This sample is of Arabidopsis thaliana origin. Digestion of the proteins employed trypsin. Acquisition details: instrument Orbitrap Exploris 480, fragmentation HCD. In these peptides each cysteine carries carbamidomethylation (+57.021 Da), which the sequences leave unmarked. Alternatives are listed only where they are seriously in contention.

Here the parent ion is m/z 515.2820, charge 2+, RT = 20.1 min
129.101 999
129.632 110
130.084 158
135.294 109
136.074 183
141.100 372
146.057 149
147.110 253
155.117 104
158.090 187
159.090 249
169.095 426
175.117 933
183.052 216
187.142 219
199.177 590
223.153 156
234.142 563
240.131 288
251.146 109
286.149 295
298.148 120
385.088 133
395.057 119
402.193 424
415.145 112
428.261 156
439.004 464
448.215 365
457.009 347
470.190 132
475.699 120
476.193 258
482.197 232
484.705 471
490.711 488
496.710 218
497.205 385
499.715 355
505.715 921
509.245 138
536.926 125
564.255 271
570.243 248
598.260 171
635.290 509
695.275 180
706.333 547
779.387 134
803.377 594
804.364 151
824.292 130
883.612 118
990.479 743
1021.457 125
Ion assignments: 147.110 y1 +K; 234.142 y2 +S; 564.255 y6; 635.290 y7 +A; 706.333 y8 +A; 803.377 y9 +P; 402.193 y9^2; 129.101 y1-18; 130.084 y1-17; 476.193 y5-17; 199.177 a2; 240.131 int(PAA)
Peptide matches:
* LIPAAASGDSK	99%
Precursor error: -0.8 ppm
Explained intensity: 33%
Observed mass: 1028.549 Da
Residues the ladder does not order: A6-D9